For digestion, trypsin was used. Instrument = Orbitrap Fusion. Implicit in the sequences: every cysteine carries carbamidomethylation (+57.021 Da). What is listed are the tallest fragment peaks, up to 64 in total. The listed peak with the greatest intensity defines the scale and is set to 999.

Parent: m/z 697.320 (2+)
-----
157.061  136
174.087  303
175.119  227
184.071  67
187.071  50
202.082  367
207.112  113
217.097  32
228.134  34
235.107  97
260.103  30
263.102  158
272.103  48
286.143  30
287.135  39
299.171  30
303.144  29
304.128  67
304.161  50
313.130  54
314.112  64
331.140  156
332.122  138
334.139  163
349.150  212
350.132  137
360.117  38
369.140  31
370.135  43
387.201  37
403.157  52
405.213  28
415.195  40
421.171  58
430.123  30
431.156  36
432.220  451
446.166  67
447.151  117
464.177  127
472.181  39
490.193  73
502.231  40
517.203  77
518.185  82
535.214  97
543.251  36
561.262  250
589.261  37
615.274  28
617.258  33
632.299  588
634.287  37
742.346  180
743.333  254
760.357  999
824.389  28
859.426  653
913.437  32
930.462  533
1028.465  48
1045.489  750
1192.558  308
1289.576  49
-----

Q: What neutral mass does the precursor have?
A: The m/z less the proton mass (1.00728), all multiplied by 2, is 1392.625 Da.

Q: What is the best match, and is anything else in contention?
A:
* NSFDAVQAEGAER (99%)

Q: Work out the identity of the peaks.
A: 174.087 [a2]; 175.119 [y1]; 184.071 [b2-H2O]; 187.071 [DA internal]; 202.082 [b2]; 207.112 [SF-CO internal]; 217.097 [SF-H2O internal]; 228.134 [VQ internal]; 235.107 [SF internal]; 263.102 [FD internal]; 287.135 [y2-NH3]; 299.171 [AVQ internal]; 304.161 [y2]; 331.140 [b3-H2O]; 332.122 [b3-NH3]; 334.139 [FDA internal]; 349.150 [b3]; 350.132 [SFD internal]; 415.195 [y4-NH3]; 421.171 [SFDA internal]; 432.220 [y4]; 446.166 [b4-H2O]; 447.151 [b4-NH3]; 464.177 [b4]; 517.203 [b5-H2O]; 518.185 [b5-NH3]; 535.214 [b5]; 543.251 [y5-H2O]; 561.262 [y5]; 615.274 [y6-NH3]; 617.258 [b6-NH3]; 632.299 [y6]; 634.287 [b6]; 742.346 [y7-H2O]; 743.333 [y7-NH3]; 760.357 [y7]; 859.426 [y8]; 913.437 [y9-NH3]; 930.462 [y9]; 1028.465 [y10-NH3]; 1045.489 [y10]; 1192.558 [y11]

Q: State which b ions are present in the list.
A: b2, b3, b4, b5 and b6.